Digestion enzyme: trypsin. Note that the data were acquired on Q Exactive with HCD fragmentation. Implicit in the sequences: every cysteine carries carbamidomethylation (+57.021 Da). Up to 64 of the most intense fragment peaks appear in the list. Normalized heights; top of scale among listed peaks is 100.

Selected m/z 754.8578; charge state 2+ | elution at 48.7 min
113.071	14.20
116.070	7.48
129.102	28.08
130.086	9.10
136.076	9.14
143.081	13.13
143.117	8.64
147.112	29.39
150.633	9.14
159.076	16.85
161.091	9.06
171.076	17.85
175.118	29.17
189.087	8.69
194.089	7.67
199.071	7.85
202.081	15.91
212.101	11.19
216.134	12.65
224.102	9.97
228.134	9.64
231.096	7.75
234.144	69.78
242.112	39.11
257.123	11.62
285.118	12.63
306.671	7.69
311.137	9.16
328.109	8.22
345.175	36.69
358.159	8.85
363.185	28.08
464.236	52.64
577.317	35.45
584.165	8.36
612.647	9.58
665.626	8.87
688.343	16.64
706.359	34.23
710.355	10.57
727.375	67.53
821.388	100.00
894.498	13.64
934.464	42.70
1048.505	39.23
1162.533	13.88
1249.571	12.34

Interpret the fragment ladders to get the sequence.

The precursor has m/z 754.8578 and charge 2+, which gives a neutral mass of 1507.701 Da.

y ions in order from the C-terminus, measured from water plus a proton (19.018):
y1 147.112: +128.094 = K
y2 234.144: +87.032 = S
y3 363.185: +129.041 = E
y4 464.236: +101.051 = T
y5 577.317: +113.081 = L/I
y6 706.359: +129.042 = E
y7 821.388: +115.029 = D
y8 934.464: +113.076 = L/I
y9 1048.505: +114.041 = N
y11 1249.571: +201.066 = possibly N + S
Subtracting the last y ion from MH+: 259.14 = possibly K + M

That gives (259.14 Da)(201.066 Da)NLDELTESK; these steps do not settle the rest. Any L could be I.

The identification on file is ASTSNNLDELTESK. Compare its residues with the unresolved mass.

AST weighs 259.117, for the gap of 259.14.
SN weighs 201.075, for the gap of 201.066.
Its calculated mass is 1507.700 Da, and the precursor gives 1507.701.

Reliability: very high, 99%
Annotated peaks: 129.102: y1-H2O, 130.086: y1-NH3, 147.112: y1, 159.076: b2, 161.091: ST-CO internal, 171.076: ST-H2O internal, 189.087: ST internal, 202.081: SN internal, 216.134: y2-H2O, 228.134: NL internal, 231.096: TE internal, 234.144: y2, 242.112: b3-H2O, 345.175: y3-H2O, 358.159: LDE internal, 363.185: y3, 464.236: y4, 577.317: y5, 688.343: y6-H2O, 706.359: y6, 821.388: y7, 934.464: y8, 1048.505: y9, 1249.571: y11